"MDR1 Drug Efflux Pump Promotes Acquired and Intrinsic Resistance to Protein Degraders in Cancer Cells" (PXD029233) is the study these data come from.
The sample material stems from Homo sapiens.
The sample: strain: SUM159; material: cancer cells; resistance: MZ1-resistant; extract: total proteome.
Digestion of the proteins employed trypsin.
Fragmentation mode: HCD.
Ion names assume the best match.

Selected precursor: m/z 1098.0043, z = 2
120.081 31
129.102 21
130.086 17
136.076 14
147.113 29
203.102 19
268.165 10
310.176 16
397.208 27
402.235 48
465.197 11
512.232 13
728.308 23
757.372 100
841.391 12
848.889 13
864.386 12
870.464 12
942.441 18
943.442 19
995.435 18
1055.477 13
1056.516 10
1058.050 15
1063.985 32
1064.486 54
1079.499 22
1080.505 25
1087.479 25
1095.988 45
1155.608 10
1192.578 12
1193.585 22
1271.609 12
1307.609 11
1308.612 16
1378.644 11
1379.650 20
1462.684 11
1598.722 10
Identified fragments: [(147.113, "y1"), (402.235, "y4"), (757.372, "y7"), (870.464, "y8"), (1056.516, "y10"), (1271.609, "y13"), (129.102, "y1-H2O"), (130.086, "y1-NH3"), (397.208, "internal DALP")]
ID: NGMTLLM[Oxidation]M[Oxidation]GSADALPEEPSAK
Estimated probability: 0.50
Next best: NGM[Oxidation]TLLM[Oxidation]MGSADALPEEPSAK (prob. 0.25); NGM[Oxidation]TLLMM[Oxidation]GSADALPEEPSAK (prob. 0.15)
These differ only in where the modification sits.
Taxon: Homo sapiens | Measured neutral mass: 2193.994 Da